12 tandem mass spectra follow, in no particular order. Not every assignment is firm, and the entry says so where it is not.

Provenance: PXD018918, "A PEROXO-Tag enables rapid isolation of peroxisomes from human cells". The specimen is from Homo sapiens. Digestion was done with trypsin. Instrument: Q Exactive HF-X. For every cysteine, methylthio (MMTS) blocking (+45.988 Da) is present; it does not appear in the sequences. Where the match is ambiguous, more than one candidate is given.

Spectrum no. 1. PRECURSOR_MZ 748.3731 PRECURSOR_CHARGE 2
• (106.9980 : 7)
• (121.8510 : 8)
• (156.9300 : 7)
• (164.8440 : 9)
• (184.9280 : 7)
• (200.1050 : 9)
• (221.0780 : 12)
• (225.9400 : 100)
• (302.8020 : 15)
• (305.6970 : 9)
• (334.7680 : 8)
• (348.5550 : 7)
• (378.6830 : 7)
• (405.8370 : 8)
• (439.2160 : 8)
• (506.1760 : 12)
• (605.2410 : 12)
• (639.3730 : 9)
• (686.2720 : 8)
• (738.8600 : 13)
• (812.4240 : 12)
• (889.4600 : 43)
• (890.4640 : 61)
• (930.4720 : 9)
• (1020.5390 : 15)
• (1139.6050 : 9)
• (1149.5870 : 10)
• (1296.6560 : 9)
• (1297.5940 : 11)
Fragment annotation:
200.1050	b_2
1020.5390	y_9
1149.5870	y_10
1296.6560	y_11
Assignment: AQFEQLCASLLAR
Confidence: 90%
Precursor error: -0.4 ppm; Organism: Homo sapiens

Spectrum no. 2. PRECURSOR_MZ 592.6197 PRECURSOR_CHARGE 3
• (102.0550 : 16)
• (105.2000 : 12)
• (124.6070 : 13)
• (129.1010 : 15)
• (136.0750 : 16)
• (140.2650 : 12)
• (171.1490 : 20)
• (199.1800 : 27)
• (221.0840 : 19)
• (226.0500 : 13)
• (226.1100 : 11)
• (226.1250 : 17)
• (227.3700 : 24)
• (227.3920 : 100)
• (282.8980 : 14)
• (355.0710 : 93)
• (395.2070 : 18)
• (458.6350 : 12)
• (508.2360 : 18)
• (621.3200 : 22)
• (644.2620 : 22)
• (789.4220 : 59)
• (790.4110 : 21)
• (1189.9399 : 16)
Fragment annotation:
102.0550	immonium E
395.2070	y_7++
508.2360	y_4
621.3200	y_5
644.2620	b_6
Assignment: AGDREDITEPAICALR
Confidence: 90%
Precursor error: +1.7 ppm; Organism: Homo sapiens

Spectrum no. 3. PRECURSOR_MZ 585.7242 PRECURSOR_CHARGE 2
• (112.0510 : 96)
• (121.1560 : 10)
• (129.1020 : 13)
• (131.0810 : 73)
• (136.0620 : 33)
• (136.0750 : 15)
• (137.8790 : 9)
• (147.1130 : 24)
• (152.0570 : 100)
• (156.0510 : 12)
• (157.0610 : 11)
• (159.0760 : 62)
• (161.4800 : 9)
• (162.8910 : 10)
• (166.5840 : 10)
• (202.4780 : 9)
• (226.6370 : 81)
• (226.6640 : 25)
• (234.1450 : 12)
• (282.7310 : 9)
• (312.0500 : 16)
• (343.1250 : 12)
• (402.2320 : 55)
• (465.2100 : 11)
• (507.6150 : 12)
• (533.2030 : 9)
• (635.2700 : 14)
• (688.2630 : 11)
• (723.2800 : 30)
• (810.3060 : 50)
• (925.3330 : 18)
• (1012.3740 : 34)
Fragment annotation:
129.1020	y_1-H2O
131.0810	a_2
147.1130	y_1
159.0760	b_2
234.1450	y_2
343.1250	b_4-H2O
402.2320	y_4
533.2030	y_11-H2O++
723.2800	y_7
810.3060	y_8
925.3330	y_9
1012.3740	y_10
Assignment: SASDSGCDPASK
Confidence: 99%
Precursor error: +0.8 ppm; Organism: Homo sapiens

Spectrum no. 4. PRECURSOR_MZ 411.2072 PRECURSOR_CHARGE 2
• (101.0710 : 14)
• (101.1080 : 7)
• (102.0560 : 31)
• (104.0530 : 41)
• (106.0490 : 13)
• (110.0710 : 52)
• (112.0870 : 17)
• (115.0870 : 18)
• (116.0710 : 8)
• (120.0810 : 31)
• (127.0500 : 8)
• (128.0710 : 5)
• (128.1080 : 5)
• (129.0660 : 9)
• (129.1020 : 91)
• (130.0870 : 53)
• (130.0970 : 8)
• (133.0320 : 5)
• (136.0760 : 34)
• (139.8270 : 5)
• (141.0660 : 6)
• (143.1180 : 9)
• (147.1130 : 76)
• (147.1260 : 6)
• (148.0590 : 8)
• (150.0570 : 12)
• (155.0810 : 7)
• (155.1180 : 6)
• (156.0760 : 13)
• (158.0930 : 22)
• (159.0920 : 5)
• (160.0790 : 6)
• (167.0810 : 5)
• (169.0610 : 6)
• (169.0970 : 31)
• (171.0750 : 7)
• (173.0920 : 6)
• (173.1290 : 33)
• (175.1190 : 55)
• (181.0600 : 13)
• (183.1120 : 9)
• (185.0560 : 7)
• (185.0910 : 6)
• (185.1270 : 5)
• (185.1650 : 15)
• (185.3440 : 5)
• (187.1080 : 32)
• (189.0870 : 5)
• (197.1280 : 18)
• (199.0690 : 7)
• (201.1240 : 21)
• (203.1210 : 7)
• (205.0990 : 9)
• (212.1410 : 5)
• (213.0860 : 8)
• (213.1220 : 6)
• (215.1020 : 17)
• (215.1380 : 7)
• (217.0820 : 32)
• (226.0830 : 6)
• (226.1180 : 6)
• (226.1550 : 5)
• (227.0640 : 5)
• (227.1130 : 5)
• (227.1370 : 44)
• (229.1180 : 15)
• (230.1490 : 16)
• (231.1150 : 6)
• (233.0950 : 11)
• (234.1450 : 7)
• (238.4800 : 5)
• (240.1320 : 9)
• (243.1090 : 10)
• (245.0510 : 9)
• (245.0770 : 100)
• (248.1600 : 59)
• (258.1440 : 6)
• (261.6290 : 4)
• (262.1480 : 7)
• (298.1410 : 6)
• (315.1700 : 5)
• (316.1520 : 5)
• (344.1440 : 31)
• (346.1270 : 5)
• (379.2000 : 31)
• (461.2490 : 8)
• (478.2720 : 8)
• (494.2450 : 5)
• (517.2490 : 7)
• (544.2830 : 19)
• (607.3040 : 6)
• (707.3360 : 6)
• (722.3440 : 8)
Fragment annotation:
101.1080	immonium K
102.0560	immonium E
104.0530	immonium M
129.1020	y_1-H2O
130.0870	y_1-NH3
147.1130	y_1
187.1080	a_2
215.1020	b_2
230.1490	y_2-H2O
248.1600	y_2
316.1520	a_3
344.1440	b_3
379.2000	y_3
461.2490	y_4-NH3
478.2720	y_4
607.3040	y_5
722.3440	y_6
Assignment: VDEVMTK
Confidence: 99%
Precursor error: -0.3 ppm; Organism: Homo sapiens

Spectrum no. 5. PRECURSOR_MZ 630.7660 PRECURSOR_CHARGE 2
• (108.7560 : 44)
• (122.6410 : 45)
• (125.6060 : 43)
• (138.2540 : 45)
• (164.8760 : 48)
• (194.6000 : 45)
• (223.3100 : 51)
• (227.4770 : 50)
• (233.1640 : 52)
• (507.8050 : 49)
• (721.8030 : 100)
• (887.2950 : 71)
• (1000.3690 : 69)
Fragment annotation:
233.1640	a_2
887.2950	y_7
1000.3690	y_8
Assignment: FILMDCMEGR
Confidence: 60%

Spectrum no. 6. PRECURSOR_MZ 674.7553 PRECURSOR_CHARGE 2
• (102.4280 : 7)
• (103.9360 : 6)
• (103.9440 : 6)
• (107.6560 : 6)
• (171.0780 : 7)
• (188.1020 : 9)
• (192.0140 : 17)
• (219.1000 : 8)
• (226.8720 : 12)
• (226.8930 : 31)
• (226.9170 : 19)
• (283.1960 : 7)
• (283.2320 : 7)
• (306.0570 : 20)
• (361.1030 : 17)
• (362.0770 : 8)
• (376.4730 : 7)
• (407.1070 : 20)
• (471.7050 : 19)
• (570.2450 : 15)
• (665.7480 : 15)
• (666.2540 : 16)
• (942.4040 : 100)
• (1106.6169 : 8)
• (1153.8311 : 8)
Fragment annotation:
192.0140	b_1
306.0570	b_2
407.1070	b_3
471.7050	y_8++
570.2450	y_10-H2O++
665.7480	prec-H2O++
666.2540	prec-H2O++ isotope
942.4040	y_8
Assignment: [Acetyl]-CNTPTYCDLGK
Confidence: 90%
Precursor error: -0.5 ppm; Organism: Homo sapiens

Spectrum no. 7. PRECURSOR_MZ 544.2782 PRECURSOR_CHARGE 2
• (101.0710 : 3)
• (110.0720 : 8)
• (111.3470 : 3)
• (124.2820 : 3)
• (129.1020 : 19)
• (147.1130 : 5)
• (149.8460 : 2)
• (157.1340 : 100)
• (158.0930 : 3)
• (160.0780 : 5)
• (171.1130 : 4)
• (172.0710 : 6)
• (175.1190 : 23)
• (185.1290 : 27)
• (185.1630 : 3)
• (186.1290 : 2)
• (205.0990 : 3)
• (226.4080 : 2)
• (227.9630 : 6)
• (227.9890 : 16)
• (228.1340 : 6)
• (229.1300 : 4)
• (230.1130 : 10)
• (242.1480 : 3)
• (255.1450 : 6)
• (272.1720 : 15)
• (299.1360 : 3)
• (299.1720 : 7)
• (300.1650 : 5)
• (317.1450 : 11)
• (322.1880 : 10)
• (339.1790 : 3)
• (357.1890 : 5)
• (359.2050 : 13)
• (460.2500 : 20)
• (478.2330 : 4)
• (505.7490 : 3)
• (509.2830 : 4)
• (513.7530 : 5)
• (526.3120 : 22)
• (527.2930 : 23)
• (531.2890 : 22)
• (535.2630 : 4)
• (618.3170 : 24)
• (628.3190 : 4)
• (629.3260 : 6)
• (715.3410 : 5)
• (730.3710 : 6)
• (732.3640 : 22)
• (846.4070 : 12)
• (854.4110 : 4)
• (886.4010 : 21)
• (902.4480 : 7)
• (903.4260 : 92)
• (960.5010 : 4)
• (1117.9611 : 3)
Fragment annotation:
157.1340	a_2
158.0930	y_1-NH3
171.1130	internal IG
172.0710	internal GN
175.1190	y_1
185.1290	b_2
242.1480	b_3
255.1450	y_2-NH3
272.1720	y_2
359.2050	y_3
460.2500	y_4
531.2890	y_5
618.3170	y_6
715.3410	y_7-NH3
732.3640	y_7
846.4070	y_8
886.4010	y_9-NH3
903.4260	y_9
Assignment: AIGNNSATSPR
Confidence: 99%
Precursor error: +0.1 ppm; Organism: Homo sapiens

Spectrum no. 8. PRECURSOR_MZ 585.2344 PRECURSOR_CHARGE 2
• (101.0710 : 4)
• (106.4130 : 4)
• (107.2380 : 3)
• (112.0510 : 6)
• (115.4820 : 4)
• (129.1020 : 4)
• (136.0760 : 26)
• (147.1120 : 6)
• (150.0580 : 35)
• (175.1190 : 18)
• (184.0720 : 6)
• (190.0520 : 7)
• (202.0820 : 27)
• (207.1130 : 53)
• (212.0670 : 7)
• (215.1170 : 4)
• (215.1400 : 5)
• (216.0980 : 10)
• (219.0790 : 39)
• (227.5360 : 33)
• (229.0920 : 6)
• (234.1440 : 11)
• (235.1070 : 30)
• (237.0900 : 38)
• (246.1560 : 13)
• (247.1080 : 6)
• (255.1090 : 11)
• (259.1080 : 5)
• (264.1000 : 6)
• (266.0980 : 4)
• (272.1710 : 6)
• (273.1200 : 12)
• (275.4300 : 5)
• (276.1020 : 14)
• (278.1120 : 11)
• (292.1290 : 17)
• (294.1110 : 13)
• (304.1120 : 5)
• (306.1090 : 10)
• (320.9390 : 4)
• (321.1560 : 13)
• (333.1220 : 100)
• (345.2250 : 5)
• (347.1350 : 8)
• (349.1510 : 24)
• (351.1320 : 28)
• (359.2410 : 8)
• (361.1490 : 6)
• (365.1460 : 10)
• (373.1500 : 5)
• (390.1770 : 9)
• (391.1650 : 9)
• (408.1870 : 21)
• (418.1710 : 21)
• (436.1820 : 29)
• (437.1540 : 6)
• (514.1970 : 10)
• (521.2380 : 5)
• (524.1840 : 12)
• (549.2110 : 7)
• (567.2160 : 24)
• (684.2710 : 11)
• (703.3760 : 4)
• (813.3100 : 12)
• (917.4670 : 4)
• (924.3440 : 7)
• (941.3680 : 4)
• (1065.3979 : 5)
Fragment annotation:
101.0710	immonium Q
129.1020	y_1-H2O
147.1120	y_1
212.0670	b_2-NH3
229.0920	b_2
234.1440	y_2
684.2710	y_6
813.3100	y_7
924.3440	y_8-NH3
941.3680	y_8
Assignment: NNQESDCVSK
Confidence: 90%
Precursor error: +4.6 ppm; Organism: Homo sapiens

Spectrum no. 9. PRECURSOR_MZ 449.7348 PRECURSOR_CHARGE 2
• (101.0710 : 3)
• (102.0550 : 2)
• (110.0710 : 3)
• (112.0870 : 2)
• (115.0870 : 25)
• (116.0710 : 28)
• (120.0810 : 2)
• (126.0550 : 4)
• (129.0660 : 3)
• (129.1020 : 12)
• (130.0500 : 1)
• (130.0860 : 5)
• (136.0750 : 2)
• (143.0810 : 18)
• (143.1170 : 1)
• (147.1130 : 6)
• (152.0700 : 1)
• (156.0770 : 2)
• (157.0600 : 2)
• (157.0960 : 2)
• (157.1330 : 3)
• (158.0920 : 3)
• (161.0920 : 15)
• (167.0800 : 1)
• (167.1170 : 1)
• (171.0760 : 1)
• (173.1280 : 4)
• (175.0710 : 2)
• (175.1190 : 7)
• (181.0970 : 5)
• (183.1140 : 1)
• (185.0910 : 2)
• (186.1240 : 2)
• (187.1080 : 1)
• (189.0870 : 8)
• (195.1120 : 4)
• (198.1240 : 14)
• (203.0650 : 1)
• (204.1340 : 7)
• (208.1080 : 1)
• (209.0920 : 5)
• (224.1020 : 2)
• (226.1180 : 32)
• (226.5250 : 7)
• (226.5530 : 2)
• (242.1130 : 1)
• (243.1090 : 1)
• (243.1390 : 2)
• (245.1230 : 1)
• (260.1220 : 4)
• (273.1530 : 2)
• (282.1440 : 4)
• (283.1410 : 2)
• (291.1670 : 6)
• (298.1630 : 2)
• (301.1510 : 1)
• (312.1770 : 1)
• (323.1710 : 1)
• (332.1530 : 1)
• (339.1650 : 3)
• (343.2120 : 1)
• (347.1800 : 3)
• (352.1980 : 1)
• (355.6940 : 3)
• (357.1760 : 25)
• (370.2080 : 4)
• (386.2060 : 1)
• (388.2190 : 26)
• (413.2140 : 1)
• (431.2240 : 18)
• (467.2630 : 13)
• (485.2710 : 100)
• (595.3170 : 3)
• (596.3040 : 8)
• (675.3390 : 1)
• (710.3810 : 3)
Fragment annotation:
101.0710	immonium Q
129.1020	y_1-H2O
130.0860	y_1-NH3
147.1130	y_1
157.0960	internal PS-CO
161.0920	a_2
167.0800	internal PS-H2O
167.1170	internal PP-CO
171.0760	b_2-H2O
185.0910	internal PS
186.1240	y_2-H2O
187.1080	y_2-NH3
189.0870	b_2
195.1120	internal PP
198.1240	internal PQ-CO
204.1340	y_2
224.1020	internal PSG-H2O
226.1180	internal PQ
242.1130	internal PSG
243.1390	y_5++
273.1530	y_3-H2O
282.1440	internal PPS
291.1670	y_3
298.1630	y_6-H2O++
323.1710	internal PQP
339.1650	internal PPSG
347.1800	y_7-NH3++
355.6940	y_7++
370.2080	y_4-H2O
388.2190	y_4
467.2630	y_5-H2O
485.2710	y_5
595.3170	y_6-H2O
596.3040	y_6-NH3
710.3810	y_7
Assignment: STPQPPSGK
Confidence: 99%
Precursor error: -0.6 ppm; Organism: Homo sapiens

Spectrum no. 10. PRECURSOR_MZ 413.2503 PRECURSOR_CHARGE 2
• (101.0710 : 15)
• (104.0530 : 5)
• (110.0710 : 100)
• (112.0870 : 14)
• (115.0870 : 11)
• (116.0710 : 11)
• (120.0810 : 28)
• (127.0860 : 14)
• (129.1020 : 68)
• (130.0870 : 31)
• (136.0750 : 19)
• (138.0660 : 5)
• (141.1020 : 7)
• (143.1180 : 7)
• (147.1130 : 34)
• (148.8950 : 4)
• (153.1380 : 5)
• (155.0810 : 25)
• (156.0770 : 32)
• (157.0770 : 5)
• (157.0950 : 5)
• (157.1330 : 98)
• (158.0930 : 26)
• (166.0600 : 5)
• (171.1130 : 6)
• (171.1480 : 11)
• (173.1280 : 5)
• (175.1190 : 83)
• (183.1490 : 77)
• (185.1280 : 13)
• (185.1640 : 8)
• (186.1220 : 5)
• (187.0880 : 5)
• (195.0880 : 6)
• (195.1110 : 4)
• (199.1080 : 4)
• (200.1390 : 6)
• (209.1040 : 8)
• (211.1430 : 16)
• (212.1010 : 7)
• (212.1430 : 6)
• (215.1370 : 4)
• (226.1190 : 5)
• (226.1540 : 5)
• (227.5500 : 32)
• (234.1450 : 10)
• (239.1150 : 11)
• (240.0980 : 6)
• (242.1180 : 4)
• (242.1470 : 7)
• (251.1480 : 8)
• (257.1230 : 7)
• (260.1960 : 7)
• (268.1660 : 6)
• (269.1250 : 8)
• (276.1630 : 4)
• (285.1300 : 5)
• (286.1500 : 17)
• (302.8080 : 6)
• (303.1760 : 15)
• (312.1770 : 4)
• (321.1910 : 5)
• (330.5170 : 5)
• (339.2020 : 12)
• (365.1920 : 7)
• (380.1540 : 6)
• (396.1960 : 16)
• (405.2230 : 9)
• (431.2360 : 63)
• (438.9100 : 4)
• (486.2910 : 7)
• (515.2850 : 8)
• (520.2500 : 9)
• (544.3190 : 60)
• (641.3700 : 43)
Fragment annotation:
101.0710	immonium Q
112.0870	immonium R-NH3
157.1330	a_2
158.0930	y_1-NH3
175.1190	y_1
185.1280	b_2
286.1500	y_2-NH3
303.1760	y_2
321.1910	y_5++
339.2020	internal PIQ
431.2360	y_3
544.3190	y_4
641.3700	y_5
Assignment: AIPIQQR
Confidence: 95%
Precursor error: -1.0 ppm; Organism: Homo sapiens

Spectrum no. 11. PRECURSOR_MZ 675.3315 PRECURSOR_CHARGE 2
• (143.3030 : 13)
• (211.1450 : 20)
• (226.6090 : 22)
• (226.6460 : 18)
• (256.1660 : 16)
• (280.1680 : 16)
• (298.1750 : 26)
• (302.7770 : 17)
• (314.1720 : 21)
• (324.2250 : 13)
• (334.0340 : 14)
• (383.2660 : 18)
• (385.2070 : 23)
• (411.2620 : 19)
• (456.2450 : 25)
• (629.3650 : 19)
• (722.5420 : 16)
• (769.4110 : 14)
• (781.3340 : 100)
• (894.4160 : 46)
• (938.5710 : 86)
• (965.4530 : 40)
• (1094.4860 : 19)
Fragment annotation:
256.1660	b_3
314.1720	internal ALE
385.2070	b_4
456.2450	b_5
781.3340	y_7
894.4160	y_8
965.4530	y_9
1094.4860	y_10
Assignment: AALEALGSCLNNK
Confidence: 90%
Precursor error: +0.4 ppm; Organism: Homo sapiens

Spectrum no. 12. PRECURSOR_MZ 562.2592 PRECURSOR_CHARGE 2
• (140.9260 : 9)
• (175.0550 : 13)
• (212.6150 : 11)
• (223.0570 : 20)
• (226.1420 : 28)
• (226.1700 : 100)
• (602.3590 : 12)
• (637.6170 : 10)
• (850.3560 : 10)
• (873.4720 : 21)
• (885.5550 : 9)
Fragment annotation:
223.0570	a_2
602.3590	y_5
873.4720	y_8
Assignment: TCGDVLDNLK
Confidence: 60%